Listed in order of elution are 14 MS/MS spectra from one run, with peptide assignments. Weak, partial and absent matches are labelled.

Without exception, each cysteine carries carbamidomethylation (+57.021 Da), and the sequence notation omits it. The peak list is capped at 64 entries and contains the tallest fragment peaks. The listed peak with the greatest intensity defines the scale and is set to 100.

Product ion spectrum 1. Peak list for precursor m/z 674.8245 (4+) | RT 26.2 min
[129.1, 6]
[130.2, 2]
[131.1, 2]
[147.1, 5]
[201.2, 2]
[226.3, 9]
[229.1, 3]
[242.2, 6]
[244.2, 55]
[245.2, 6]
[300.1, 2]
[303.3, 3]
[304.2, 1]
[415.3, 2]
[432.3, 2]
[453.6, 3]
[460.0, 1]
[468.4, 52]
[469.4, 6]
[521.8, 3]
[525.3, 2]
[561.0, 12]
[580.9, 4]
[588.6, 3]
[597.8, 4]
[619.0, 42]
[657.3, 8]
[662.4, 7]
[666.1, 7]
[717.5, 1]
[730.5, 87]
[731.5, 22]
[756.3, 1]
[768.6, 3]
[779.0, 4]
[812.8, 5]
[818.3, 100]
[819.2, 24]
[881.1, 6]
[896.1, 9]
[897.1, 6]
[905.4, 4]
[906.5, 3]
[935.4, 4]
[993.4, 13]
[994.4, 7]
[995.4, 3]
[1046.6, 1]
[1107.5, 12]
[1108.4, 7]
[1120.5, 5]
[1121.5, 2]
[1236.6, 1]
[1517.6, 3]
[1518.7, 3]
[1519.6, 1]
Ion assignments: 147.1 y1; 244.2 y2; 662.4 y6; 935.4 b8; 468.4 b8++; 580.9 b10++; 730.5 b13++; 779.0 b14++; 896.1 b16++; 226.3 y2-H2O; 1518.7 y14-H2O; 818.3 b15-H2O++ or b22+++; 1519.6 y14-H2O iso1
Matches: {"RGQQRPPDPQPSDPPHPFN[Deamidated]TSDPK": 0.45, "RGQQRPPDPQPSDPPHPFNTSDPK selected as M+1": 0.15, "RGQQRPPDPQ[Deamidated]PSDPPHPFNTSDPK": 0.10, "something else": 0.30}
Observed mass: 2695.269 Da

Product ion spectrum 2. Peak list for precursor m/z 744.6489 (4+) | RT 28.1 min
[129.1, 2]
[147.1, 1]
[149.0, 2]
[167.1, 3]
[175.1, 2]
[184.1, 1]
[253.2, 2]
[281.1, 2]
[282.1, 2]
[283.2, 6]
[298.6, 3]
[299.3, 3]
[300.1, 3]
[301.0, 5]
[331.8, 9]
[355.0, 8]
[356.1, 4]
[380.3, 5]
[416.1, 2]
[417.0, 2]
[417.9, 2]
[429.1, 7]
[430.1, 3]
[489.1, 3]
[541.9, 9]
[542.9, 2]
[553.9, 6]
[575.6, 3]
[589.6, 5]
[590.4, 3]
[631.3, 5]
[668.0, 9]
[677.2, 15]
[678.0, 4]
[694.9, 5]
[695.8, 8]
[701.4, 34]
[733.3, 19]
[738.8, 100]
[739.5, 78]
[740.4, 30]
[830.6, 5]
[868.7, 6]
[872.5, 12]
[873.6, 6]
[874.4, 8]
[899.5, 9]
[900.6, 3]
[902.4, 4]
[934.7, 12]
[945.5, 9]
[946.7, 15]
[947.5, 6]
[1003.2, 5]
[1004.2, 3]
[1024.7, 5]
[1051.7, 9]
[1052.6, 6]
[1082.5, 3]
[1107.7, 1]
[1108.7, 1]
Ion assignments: 175.1 y1; 874.4 y8; 945.5 y9; 1082.5 y10; 541.9 y10++; 934.7 y17++; 1003.2 y18++; 1051.7 y19++; 701.4 y19+++; 283.2 b5++; 331.8 b6++; 380.3 b7++; 872.5 b8; 946.7 b17++; 677.2 b18+++; 733.3 y20-H2O+++; 253.2 b2-NH3; 873.6 b8 iso1
Matches: {"LRTPPPPLPHAHTPNQHHAASINSLNR selected as M+2": 0.98}
Bonds covered: 10 of 26 | Observed mass: 2974.566 Da (M+2 peak)

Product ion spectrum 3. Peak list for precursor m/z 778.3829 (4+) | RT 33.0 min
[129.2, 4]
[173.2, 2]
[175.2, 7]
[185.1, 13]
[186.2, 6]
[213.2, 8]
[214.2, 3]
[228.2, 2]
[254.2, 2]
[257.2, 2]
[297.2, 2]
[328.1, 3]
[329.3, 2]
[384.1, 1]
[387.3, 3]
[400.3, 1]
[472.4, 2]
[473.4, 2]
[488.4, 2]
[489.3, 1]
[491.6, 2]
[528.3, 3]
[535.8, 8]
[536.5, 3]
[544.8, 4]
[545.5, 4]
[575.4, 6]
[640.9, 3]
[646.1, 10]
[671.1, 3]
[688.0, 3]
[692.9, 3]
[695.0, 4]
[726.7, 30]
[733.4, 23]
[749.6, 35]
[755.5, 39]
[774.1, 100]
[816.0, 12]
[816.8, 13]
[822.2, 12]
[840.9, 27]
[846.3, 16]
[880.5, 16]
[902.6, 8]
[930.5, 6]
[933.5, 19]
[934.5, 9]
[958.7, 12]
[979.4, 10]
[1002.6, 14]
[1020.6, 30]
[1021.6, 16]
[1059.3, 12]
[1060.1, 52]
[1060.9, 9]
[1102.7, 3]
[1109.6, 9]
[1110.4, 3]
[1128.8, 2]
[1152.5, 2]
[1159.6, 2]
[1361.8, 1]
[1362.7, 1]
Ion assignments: 175.2 y1; 387.3 y3; 488.4 y4; 575.4 y5; 646.1 y6; 733.4 y7; 846.3 y8; 535.8 y10++; 173.2 b2; 1020.6 b21++; 755.5 b23+++; 822.2 b25+++; 979.4 b30+++; 749.6 b23-H2O+++; 726.7 y22+++ or b22+++; 933.5 y9 or b9; 774.1 precursor-H2O++++
Matches: {"DGSEAYRPGAAQRVPAASPSAHSISASTPDR selected as M+1": 0.90}
Bonds covered: 9 of 30 | Observed mass: 3109.502 Da (M+1 peak)

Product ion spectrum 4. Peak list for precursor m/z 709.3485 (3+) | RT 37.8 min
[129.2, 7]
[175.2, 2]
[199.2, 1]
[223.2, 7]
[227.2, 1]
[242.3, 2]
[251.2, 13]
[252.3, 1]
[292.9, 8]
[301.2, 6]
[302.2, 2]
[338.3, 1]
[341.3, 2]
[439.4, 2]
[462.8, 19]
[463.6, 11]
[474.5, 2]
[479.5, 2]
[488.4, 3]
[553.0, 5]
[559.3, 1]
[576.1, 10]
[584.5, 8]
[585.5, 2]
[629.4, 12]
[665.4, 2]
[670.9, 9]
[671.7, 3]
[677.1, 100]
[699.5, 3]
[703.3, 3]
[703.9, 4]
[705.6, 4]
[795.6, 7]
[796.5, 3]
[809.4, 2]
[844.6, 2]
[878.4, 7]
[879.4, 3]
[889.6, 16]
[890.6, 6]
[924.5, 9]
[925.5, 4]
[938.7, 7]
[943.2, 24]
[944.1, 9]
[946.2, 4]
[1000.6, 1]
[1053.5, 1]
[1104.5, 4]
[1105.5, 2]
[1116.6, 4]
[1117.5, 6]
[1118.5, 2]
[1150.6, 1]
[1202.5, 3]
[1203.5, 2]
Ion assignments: 175.2 y1; 584.5 y5; 292.9 y5++; 699.5 y6; 924.5 y8; 462.8 y8++; 1150.6 y10; 576.1 y10++; 844.6 y15++; 938.7 y17++; 251.2 b2; 338.3 b3; 439.4 b4; 1202.5 b11; 795.6 y15-H3PO4++; 889.6 y17-H3PO4++; 946.2 y18-H3PO4++; 878.4 b9-H3PO4; 488.4 b10-H3PO4++; 1104.5 b11-H3PO4; 553.0 b11-H3PO4++; 665.4 b13-H3PO4++; 223.2 a2; 677.1 precursor-H3PO4+++; 585.5 y5 iso1; 879.4 b9-H3PO4 iso1; 925.5 y8 iso1; 1105.5 b11-H3PO4 iso1; 1203.5 b11 iso1
Matches: {"HLSTPSSVS[Phospho]PEPQDPAKLR": 0.95}
Bonds covered: 8 of 18 | Observed mass: 2125.024 Da

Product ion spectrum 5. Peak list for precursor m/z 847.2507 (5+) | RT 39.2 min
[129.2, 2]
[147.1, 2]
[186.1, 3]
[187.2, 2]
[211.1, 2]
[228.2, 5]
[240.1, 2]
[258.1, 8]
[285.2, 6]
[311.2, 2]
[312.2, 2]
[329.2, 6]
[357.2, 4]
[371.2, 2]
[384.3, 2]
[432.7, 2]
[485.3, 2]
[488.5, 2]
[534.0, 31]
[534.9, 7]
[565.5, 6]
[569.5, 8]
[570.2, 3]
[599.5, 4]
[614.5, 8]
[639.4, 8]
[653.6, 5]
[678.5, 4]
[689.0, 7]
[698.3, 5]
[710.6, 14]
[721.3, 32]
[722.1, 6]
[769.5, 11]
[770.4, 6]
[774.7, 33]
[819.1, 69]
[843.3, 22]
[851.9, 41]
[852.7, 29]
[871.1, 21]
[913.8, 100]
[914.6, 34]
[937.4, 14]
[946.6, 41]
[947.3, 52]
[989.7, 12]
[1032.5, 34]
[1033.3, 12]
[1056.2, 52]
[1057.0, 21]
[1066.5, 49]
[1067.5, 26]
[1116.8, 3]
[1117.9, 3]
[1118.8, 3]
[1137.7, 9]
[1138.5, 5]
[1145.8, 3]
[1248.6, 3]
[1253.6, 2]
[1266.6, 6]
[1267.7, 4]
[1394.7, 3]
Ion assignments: 147.1 y1; 371.2 y3; 186.1 y3++; 485.3 y4; 599.5 y5; 769.5 y7; 1066.5 y10; 534.0 y10++; 1137.7 y11; 569.5 y11++; 1266.6 y12; 1394.7 y13; 721.3 b19+++; 819.1 b22+++; 851.9 b23+++; 871.1 b24+++; 913.8 b25+++; 946.6 b26+++; 1032.5 b28+++; 1056.2 b29+++; 129.2 y1-H2O; 211.1 a2; 770.4 y7 iso1; 1067.5 y10 iso1; 1138.5 y11 iso1
Matches: {"THRTNRPLPPPPSQRPAEQPPVVGQVQEAPSIGLNNSHK selected as M+1": 0.90, "THRTN[Deamidated]RPLPPPPSQRPAEQPPVVGQVQEAPSIGLNNSHK": 0.05}
Bonds covered: 14 of 38 | Observed mass: 4231.217 Da (M+1 peak)

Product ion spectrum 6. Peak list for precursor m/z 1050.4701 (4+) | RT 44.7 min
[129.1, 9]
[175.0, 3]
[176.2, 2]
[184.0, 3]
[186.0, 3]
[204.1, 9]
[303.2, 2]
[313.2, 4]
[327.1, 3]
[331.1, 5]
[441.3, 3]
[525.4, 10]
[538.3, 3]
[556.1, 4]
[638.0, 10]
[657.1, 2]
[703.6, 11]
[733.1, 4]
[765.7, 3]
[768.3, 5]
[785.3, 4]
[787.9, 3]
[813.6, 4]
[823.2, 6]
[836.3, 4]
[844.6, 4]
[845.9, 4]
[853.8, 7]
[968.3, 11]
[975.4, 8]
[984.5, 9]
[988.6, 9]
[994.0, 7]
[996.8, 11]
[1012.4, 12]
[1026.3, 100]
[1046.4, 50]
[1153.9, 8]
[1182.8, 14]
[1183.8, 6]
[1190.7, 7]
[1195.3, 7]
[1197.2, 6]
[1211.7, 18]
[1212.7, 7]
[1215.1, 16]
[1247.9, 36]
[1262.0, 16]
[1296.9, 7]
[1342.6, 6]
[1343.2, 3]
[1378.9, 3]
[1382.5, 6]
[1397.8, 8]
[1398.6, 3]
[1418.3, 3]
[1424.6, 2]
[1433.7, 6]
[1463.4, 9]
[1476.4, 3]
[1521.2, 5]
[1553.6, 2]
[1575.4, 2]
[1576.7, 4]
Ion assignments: 175.0 y1; 525.4 y9++; 638.0 y11++; 703.6 y12++; 996.8 y25+++; 1247.9 y33+++; 331.1 b4; 785.3 b9; 1211.7 b13; 657.1 b14++; 1195.3 b23++; 1397.8 b26++; 1463.4 b27++; 1182.8 y32-H3PO4+++; 313.2 b4-H2O; 441.3 b5-H2O; 538.3 b6-H2O; 1424.6 b15-NH3; 988.6 b20-H3PO4++; 1575.4 b30-H3PO4++; 303.2 a4; 1215.1 y33-H3PO4+++ or y32+++; 1026.3 precursor-H3PO4++++; 1046.4 precursor-H2O++++; 1212.7 b13 iso1
Matches: {"GSGEKPASAPVDDTESLHS[Phospho]QGEEEFEMPQPPHGHVLHR": 0.40, "GSGEKPASAPVDDTES[Phospho]LHSQGEEEFEMPQPPHGHVLHR": 0.35, "GSGEKPASAPVDDT[Phospho]ESLHSQGEEEFEMPQPPHGHVLHR": 0.05, "something else": 0.20}
Observed mass: 4197.851 Da

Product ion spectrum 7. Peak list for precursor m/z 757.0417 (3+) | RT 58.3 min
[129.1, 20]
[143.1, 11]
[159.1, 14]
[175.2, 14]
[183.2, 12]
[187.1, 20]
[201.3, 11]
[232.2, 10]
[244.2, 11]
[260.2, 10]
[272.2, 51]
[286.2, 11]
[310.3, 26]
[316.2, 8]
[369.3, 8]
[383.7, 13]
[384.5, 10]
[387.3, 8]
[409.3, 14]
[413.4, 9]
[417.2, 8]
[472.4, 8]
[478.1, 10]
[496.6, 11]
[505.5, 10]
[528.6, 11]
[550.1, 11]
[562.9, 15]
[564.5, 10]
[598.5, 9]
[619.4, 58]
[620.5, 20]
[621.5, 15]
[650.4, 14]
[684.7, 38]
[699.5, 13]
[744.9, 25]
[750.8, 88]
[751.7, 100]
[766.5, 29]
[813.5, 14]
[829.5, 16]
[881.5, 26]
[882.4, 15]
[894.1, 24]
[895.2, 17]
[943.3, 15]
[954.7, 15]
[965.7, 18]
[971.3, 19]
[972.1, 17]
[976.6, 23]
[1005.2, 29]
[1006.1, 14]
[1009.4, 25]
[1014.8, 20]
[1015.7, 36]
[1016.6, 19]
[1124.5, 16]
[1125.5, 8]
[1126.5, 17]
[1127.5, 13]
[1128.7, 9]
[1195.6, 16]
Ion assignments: 175.2 y1; 272.2 y2; 409.3 y3; 619.4 y5; 310.3 y5++; 766.5 y6; 881.5 y7; 1009.4 y8; 505.5 y8++; 1124.5 y9; 562.9 y9++; 1195.6 y10; 1005.2 y17++; 260.2 b2; 751.7 b13++; 232.2 a2; 598.5 y10++ or y15+++; 750.8 precursor-H2O+++; 620.5 y5 iso1; 882.4 y7 iso1; 1125.5 y9 iso1
Matches: {"QMSEKLNELADQDFPLHPR selected as M+1": 0.99}
Bonds covered: 10 of 18 | Observed mass: 2268.103 Da (M+1 peak)

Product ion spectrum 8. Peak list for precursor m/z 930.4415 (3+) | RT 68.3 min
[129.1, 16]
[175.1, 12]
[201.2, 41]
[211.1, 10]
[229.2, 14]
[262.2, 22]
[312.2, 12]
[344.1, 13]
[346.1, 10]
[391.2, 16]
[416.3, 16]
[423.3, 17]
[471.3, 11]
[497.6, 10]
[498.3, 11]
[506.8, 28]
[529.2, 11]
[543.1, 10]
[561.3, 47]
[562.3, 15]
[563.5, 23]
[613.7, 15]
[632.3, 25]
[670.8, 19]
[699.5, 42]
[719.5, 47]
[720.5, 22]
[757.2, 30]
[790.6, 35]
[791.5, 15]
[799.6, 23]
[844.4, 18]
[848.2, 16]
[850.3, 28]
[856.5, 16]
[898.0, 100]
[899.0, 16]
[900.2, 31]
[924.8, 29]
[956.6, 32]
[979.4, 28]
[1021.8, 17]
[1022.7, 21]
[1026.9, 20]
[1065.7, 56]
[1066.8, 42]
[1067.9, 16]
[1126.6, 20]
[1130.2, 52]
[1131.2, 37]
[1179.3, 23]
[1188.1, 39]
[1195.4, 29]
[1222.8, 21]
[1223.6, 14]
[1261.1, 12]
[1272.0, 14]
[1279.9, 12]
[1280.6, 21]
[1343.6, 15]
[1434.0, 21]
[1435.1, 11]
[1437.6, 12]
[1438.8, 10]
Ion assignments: 416.3 y4; 844.4 y8; 900.2 y16++; 956.6 y17++; 1021.8 y18++; 1065.7 y19++; 1130.2 y20++; 1222.8 y22++; 229.2 b2; 344.1 b3; 529.2 b5; 129.1 y1-H2O; 211.1 b2-H2O; 201.2 a2; 757.2 y7 or y14++
Matches: {"DLDGQESMIERTPDVQESPEDLGVK selected as M+2": 0.90}
Bonds covered: 9 of 24 | Observed mass: 2788.303 Da (M+2 peak)

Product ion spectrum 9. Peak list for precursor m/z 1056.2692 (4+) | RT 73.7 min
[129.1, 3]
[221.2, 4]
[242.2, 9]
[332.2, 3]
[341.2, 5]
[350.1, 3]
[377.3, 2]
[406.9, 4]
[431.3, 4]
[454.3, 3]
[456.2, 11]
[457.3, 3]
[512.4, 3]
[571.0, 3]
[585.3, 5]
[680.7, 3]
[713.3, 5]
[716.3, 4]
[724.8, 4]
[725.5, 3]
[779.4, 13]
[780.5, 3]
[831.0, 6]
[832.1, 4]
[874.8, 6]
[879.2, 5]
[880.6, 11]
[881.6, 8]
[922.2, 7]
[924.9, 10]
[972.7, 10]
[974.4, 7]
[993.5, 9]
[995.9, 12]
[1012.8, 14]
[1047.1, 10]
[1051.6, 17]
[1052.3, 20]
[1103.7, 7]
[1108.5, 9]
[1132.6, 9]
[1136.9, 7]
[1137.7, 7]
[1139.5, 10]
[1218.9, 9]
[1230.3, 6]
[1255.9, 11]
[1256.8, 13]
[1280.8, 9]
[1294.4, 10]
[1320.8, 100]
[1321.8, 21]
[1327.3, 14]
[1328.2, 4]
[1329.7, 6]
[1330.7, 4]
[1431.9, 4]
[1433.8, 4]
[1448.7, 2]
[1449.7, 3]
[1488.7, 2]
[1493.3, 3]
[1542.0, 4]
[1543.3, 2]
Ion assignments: 456.2 y4; 585.3 y5; 713.3 y6; 406.9 y7++; 922.2 y17++; 972.7 y18++; 1230.3 y22++; 1280.8 y23++; 924.9 y25+++; 1132.6 y30+++; 1294.4 y34+++; 1327.3 y35+++; 242.2 b2; 454.3 b4; 1448.7 b12; 724.8 b12++; 831.0 b14++; 974.4 b16++; 1103.7 b18++; 1255.9 b33+++; 1320.8 y12-NH3; 1139.5 y10 or b19++; 457.3 y4 iso1; 1321.8 y12-NH3 iso1; 1449.7 b12 iso1
Matches: {"LQVLDQELEHKDPDTWEEATSEDSSVVIVDVKEPSPR selected as M+2": 0.90}
Bonds covered: 15 of 36 | Observed mass: 4221.048 Da (M+2 peak)

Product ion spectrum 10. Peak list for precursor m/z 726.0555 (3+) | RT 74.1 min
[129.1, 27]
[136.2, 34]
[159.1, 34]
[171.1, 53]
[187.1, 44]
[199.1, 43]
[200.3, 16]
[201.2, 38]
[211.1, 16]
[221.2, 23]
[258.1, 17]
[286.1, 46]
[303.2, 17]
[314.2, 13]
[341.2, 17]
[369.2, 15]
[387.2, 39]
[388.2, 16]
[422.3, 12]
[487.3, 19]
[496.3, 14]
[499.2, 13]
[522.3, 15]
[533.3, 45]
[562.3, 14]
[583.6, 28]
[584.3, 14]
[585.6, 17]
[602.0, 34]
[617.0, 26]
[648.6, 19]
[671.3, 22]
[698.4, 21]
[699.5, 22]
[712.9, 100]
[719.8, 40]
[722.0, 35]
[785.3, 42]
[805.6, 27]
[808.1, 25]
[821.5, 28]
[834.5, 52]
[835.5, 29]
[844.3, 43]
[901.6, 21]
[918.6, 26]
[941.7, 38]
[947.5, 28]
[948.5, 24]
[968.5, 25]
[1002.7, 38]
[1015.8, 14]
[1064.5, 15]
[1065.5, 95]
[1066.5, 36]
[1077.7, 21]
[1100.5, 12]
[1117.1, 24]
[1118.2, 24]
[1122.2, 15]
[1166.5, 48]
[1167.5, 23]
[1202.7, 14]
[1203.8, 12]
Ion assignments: 159.1 y3++; 834.5 y8; 947.5 y9; 1202.7 y12; 602.0 y12++; 844.3 y16++; 901.6 y17++; 1002.7 y19++; 303.2 b3; 487.3 b9++; 671.3 b13++; 129.1 y1-H2O; 499.2 y5-H2O; 719.8 precursor-H2O+++; 835.5 y8 iso1; 1203.8 y12 iso1
Matches: {"GNMADKLKDPSALGFLEAAVK selected as M+1": 0.99}
Bonds covered: 8 of 20 | Observed mass: 2175.145 Da (M+1 peak)

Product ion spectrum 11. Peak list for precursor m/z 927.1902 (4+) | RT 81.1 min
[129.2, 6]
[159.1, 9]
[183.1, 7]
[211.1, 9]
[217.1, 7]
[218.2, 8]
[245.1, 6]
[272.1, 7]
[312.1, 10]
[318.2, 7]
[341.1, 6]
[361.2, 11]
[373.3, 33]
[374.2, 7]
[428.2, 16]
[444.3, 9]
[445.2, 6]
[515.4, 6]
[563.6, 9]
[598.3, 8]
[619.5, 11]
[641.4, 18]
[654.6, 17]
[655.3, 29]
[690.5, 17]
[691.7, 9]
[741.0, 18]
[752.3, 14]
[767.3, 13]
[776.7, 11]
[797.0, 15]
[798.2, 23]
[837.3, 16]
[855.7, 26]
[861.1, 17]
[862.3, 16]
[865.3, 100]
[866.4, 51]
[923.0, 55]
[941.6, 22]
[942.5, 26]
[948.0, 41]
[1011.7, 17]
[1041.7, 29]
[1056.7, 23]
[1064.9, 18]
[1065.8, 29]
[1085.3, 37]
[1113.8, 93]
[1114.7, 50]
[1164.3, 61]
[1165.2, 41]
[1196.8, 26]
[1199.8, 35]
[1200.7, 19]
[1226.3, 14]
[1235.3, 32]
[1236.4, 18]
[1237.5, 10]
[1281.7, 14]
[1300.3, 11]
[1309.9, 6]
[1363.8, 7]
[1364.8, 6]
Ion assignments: 218.2 y2; 159.1 y3++; 798.2 y16++; 855.7 y17++; 1041.7 y21++; 1085.3 y22++; 1113.8 y23++; 1164.3 y24++; 776.7 y24+++; 1199.8 y25++; 1235.3 y26++; 948.0 y29+++; 312.1 b5++; 752.3 b6; 865.3 b7; 619.5 b10++; 690.5 b12++; 741.0 b13++; 942.5 b18++; 1056.7 b20++; 1226.3 y26-H2O++; 1363.8 y28-H2O++; 341.1 b3-H2O; 428.2 b4-H3PO4; 767.3 b7-H3PO4; 1281.7 b12-H3PO4; 641.4 b12-H3PO4++; 837.3 a7; 923.0 precursor-H2O++++; 866.4 b7 iso1
Matches: {"RSDS[Phospho]PEIPFQAATGSSDGLDSSSSGNSFVGLRVVAK": 0.70, "RS[Phospho]DSPEIPFQAATGSSDGLDSSSSGNSFVGLRVVAK": 0.20}
Observed mass: 3704.732 Da

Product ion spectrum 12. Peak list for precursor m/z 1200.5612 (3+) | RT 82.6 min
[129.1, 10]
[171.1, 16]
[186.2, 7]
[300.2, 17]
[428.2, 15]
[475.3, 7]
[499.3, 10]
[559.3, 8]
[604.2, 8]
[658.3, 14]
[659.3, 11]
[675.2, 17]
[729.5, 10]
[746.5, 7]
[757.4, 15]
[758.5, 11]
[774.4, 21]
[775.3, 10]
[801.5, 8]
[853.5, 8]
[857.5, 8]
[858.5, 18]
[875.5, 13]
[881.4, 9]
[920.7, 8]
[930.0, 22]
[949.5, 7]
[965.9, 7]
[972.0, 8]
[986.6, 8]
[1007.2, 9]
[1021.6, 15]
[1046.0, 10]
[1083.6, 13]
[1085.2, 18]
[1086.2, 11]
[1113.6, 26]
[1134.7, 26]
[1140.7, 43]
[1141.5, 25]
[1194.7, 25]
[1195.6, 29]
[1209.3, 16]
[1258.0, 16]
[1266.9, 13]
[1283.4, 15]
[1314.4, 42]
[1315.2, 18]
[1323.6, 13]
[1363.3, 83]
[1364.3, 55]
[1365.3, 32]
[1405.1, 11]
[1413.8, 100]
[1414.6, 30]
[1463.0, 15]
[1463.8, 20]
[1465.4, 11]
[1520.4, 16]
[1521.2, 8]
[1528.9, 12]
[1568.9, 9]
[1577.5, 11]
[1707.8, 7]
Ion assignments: 428.2 y4; 499.3 y5; 729.5 y7; 858.5 y8; 1113.6 y11; 1258.0 y23++; 1363.3 y25++; 1413.8 y26++; 1463.0 y27++; 1520.4 y28++; 1577.5 y29++; 171.1 b2; 300.2 b3; 675.2 b6; 774.4 b7; 875.5 b8; 129.1 y1-H2O; 1209.3 y23-H3PO4++; 658.3 b6-NH3; 757.4 b7-NH3; 857.5 b8-H2O; 1195.6 b22-H3PO4++; 746.5 a7; 1314.4 y24++ or y25-H3PO4++; 1194.7 precursor-H2O+++; 775.3 b7 iso1
Matches: {"VAEFNNVTPLSEEEVTSVKDMS[Phospho]PSAETEAPLAK": 0.75, "VAEFNNVTPLSEEEVTS[Phospho]VKDMSPSAETEAPLAK": 0.10, "something else": 0.15}
Observed mass: 3598.662 Da

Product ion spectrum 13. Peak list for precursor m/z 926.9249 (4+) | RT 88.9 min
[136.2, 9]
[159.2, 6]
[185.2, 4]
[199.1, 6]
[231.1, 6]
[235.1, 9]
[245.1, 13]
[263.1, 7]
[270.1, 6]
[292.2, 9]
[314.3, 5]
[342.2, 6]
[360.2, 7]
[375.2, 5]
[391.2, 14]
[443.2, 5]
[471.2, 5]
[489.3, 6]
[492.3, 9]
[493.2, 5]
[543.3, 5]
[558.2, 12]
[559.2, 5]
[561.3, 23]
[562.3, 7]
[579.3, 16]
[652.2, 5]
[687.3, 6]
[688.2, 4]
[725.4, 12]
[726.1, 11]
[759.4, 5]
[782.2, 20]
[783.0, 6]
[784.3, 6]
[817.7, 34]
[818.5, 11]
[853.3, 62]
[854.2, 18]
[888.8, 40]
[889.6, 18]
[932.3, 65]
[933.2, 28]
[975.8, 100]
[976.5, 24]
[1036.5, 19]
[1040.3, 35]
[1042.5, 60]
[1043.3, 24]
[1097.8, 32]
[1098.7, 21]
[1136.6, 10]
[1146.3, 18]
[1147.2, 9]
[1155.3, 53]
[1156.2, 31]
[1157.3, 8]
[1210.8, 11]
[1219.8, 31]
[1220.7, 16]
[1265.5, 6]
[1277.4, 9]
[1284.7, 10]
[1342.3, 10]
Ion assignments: 558.2 y9++; 725.4 y12++; 782.2 y13++; 817.7 y14++; 853.3 y15++; 888.8 y16++; 932.3 y17++; 975.8 y18++; 1040.3 y19++; 1097.8 y20++; 1155.3 y21++; 1219.8 y22++; 1042.5 y28+++; 263.1 b2; 391.2 b3; 492.3 b4; 579.3 b5; 1136.6 b10; 1265.5 b11; 1146.3 y21-H2O++; 1210.8 y22-H2O++; 245.1 b2-H2O; 561.3 b5-H2O; 235.1 a2; 136.2 Y immonium
Matches: {"VYQTSPTDEDEEDDESSAAALFTSELLRQEQAK selected as M+2": 0.95}
Bonds covered: 17 of 32 | Observed mass: 3703.670 Da (M+2 peak)

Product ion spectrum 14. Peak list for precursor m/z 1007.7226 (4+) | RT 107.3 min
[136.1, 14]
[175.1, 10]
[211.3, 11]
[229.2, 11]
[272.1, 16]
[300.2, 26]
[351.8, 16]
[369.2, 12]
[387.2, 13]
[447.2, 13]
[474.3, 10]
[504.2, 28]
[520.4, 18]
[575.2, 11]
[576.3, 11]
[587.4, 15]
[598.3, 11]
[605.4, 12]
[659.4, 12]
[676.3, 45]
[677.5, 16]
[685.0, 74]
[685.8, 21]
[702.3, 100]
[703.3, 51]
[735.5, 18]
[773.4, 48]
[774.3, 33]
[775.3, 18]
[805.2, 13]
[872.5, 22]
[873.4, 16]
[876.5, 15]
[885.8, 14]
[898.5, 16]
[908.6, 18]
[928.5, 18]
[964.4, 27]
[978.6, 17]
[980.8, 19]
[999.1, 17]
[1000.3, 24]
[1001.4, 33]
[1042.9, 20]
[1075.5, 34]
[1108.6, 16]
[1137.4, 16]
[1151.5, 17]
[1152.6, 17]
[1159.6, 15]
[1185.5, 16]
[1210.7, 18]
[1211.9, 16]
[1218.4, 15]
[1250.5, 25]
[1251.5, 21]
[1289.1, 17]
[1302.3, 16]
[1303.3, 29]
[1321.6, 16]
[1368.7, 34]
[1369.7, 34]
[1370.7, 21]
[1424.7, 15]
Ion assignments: 175.1 y1; 504.2 y4; 702.3 y6; 351.8 y6++; 872.5 y8; 1368.7 y13; 685.0 y13++; 735.5 y14++; 1302.3 y25++; 300.2 b2; 447.2 b3; 676.3 b6; 1151.5 b11; 1250.5 b12; 1424.7 b14; 1369.7 b27-H2O++; 272.1 a2; 387.2 y7++ or b7++; 605.4 y5 or b5; 773.4 y7 or b7; 677.5 b6 iso1; 703.3 y6 iso1; 873.4 y8 iso1; 1251.5 b12 iso1
Matches: {"WLFTGAPSSM[Oxidation]GVSSPSDMGVDMEATTPLGTQVAPTPTMR selected as M+1": 0.85, "something else": 0.15}
Bonds covered: 12 of 38 | Observed mass: 4026.861 Da (M+1 peak)

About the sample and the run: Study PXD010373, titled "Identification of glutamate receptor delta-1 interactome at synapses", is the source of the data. The sample under study is from Mus musculus. The sample: strain: Swiss; material: brain synaptic membrane fraction; time: postnatal day 15; extract: immunoprecipitation, on-bead tryptic digest. The digesting enzyme was trypsin. Fragment spectra were generated by HCD and measured on Orbitrap Fusion Lumos. Fragments were measured at unit resolution, so match them within 0.5 m/z.